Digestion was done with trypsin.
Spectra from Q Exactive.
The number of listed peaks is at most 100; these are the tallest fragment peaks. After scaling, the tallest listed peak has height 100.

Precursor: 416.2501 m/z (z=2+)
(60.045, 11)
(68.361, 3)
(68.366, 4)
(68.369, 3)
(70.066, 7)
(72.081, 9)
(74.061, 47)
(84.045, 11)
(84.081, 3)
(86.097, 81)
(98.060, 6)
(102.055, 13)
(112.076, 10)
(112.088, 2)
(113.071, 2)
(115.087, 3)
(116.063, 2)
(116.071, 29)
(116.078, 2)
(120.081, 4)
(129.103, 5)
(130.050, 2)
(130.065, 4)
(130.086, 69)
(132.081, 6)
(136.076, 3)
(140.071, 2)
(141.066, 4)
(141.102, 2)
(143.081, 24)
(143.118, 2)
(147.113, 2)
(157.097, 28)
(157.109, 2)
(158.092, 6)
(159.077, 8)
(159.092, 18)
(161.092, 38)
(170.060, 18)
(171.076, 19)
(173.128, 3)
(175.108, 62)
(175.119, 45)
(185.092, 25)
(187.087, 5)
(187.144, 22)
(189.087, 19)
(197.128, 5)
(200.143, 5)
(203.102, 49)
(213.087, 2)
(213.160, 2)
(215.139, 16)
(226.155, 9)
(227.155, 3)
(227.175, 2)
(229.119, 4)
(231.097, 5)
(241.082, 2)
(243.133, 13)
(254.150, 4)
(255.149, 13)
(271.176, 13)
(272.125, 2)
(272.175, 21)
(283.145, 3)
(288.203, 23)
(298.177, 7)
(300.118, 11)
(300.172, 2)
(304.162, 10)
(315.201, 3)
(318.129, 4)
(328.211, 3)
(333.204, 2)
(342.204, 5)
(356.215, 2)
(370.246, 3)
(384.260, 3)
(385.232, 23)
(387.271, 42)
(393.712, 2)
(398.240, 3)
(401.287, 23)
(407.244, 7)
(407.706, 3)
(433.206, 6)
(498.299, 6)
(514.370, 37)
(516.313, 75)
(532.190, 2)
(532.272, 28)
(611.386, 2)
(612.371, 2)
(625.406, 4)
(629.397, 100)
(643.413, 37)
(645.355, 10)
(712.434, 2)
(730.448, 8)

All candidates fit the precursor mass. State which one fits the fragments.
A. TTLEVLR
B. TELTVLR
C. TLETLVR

(A)
Match counts for b and y ions: 8 for A, 5 for B and 4 for C.

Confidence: 0.99
What each peak is: 175.12 y1, 288.20 y2, 387.27 y3, 516.31 y4, 629.40 y5, 315.20 y5++, 730.45 y6, 203.10 b2, 157.11 y1-H2O, 158.09 y1-NH3, 271.18 y2-NH3, 370.25 y3-NH3, 498.30 y4-H2O, 611.39 y5-H2O, 612.37 y5-NH3, 712.43 y6-H2O, 185.09 b2-H2O, 298.18 b3-H2O, 74.06 a1, 175.11 a2, 407.24 p-H2O++, 187.14 int TL-CO, 197.13 int TL-H2O, 213.16 int VL, 215.14 int TL, 229.12 int EV, 243.13 int LE, 342.20 int LEV, 72.08 imm(V), 84.05 imm(E-H2O), 86.10 imm(L/I), 102.06 imm(E), 112.09 imm(R-NH3)